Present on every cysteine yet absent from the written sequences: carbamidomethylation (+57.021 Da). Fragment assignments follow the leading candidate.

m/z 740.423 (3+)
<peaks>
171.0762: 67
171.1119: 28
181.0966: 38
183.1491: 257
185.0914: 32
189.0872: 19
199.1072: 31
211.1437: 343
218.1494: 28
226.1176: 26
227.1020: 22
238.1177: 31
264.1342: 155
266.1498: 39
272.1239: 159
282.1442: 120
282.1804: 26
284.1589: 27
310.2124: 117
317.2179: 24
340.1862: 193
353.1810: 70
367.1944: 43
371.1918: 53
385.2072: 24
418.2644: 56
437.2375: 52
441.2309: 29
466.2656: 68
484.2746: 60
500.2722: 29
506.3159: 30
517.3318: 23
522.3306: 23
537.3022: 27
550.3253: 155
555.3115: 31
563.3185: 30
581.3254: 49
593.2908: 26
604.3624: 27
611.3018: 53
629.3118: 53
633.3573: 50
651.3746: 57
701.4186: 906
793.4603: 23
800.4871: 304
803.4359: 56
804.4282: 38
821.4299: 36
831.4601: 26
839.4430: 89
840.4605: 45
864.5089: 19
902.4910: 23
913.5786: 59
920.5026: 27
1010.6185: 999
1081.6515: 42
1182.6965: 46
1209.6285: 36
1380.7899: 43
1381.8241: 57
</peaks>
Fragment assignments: 171.0762 is b2-H2O, 171.1119 is internal-VA, 181.0966 is internal-TP-H2O, 183.1491 is internal-PL-CO, 185.0914 is internal-PS, 189.0872 is b2, 199.1072 is internal-TP, 211.1437 is internal-PL, 218.1494 is y2, 227.1020 is internal-EP, 266.1498 is internal-VPS-H2O, 272.1239 is b3-H2O, 282.1804 is internal-API, 284.1589 is internal-VPS, 310.2124 is internal-PIV, 317.2179 is y3, 340.1862 is internal-PLE, 371.1918 is internal-PTTA, 385.2072 is internal-PSVT, 418.2644 is y4, 437.2375 is internal-PLEP, 441.2309 is internal-TPLE, 484.2746 is internal-PSVTV, 500.2722 is b5, 517.3318 is y5, 550.3253 is internal-PLEPI, 555.3115 is internal-PSVTVA, 581.3254 is internal-PIPTTA, 604.3624 is y6, 611.3018 is b6-H2O, 629.3118 is b6, 701.4186 is y7, 800.4871 is y8, 821.4299 is b8-H2O, 839.4430 is b8, 913.5786 is y9, 1010.6185 is y10, 1081.6515 is y11, 1182.6965 is y12, 1209.6285 is b12, 1380.7899 is y14
Best hit: STTPLEPIPTTAPIVPSVTVAK (secure)
Mods: none | Calculated monoisotopic mass: 2218.2461 Da | Matched intensity: 81% | Cleavages seen: 15 of 21 | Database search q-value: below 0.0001 | From protein: CAP-Gly domain-containing protein (SMACR_00349, A0A8S8ZFD3) | Organism: Sordaria macrospora

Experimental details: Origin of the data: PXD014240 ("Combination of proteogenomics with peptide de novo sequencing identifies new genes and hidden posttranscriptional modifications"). The sample material stems from Sordaria macrospora. Sample details: strain: R19027 (wild type); genotype: wild type; genome: PRJNA391581; material: mycelium; time: 7 days; medium: BMM liquid medium; method: trypsin digestion, pH 8. The protease here was trypsin.